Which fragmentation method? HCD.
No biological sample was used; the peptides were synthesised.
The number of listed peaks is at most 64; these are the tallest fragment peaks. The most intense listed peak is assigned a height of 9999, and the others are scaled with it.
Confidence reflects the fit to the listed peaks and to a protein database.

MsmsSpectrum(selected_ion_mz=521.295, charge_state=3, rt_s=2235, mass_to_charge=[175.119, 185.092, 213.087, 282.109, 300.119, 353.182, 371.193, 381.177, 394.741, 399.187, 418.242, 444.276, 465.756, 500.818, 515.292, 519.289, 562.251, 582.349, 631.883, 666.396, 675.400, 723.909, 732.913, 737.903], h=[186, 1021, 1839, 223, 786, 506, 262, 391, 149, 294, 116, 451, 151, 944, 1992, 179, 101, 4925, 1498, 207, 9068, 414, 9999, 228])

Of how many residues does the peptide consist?
It has 14 residues.

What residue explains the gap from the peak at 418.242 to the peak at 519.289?
The observed gap, 101.047, agrees with the residue mass of threonine (T), 101.048.

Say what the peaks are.
175.119 y1
185.092 a2
213.087 b2
282.109 b3-H2O
300.119 b3
371.193 a4
381.177 b4-H2O
394.741 y7 2+
399.187 b4
418.242 y4
444.276 y8 2+
465.756 b8 2+
500.818 y9 2+
515.292 p-H2O 3+
519.289 y5
562.251 b5
582.349 y10 2+
631.883 y11 2+
666.396 y12-H2O 2+
675.400 y12 2+
723.909 y13-H2O 2+
732.913 y13 2+

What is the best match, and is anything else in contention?
PDSVYLVRITAATR, probability 0.99

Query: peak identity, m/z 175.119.
The peak at m/z 175.119 comes from y1, that is, the last residue (R), charge 1+.

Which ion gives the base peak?
Peak m/z 732.913 -> y13 2+: the last 13 residues (DSVYLVRITAATR), charge 2+.

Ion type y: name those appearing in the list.
y1, y4, y5, y7, y8, y9, y10, y11, y12 and y13.